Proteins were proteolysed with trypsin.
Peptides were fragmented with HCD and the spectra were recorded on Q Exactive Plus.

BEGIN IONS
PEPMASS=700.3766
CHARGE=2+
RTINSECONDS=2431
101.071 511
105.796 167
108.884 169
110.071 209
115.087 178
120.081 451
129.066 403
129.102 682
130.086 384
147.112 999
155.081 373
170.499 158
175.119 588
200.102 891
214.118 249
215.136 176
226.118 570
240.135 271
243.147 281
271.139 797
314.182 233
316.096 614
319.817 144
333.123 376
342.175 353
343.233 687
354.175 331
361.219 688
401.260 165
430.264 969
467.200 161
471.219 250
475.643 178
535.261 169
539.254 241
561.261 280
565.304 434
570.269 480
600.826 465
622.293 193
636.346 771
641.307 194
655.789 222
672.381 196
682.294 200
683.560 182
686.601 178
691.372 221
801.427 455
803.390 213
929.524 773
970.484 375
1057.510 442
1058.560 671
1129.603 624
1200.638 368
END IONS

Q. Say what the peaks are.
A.
147.112 → y1+
343.233 → y3+
430.264 → y4+
672.381 → y6+
801.427 → y7+
929.524 → y8+
1058.560 → y9+
1129.603 → y10+
565.304 → y10++
1200.638 → y11+
600.826 → y11++
636.346 → y12++
129.066 → b2+
200.102 → b3+
271.139 → b4+
342.175 → b5+
471.219 → b6+
970.484 → b10+
1057.510 → b11+
129.102 → y1-H2O+
130.086 → y1-NH3+
101.071 → a2+
314.182 → a5+
691.372 → precursor-H2O++
214.118 → AAA internal

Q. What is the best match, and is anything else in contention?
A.
1. GAAAAEKELESPVK [0.99]